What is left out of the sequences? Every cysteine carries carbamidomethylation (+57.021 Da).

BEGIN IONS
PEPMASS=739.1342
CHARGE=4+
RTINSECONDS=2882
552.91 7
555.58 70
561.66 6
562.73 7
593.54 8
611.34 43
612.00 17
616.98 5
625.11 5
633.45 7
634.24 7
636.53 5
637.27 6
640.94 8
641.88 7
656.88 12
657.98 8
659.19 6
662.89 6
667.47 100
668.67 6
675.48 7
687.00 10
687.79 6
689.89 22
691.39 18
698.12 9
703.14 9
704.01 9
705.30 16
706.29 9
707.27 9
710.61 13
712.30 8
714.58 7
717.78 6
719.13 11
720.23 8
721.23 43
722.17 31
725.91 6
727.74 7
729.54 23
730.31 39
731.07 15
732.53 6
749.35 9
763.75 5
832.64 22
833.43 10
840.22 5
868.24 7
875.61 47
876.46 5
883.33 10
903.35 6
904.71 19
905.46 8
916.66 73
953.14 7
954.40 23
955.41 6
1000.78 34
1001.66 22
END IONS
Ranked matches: {"(+42.01)-AESPENAAAAPAPAPPAAAAPAPAPKPSPPAR": 0.60, "anything else": 0.40}
Observed mass: 2952.508 Da
Labelled peaks: 832.64 y18^2 | 555.58 y18^3 | 916.66 y20^2 | 611.34 y20^3 | 1000.78 y22^2 | 667.47 y22^3 | 875.61 y29^3 | 904.71 y30^3 | 883.33 b9 | 954.40 b10 | 955.41 b10 13C

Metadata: Enzyme used for proteolysis: trypsin. The spectra were recorded with CID fragmentation. Expect fragment mass errors of up to 0.5 m/z.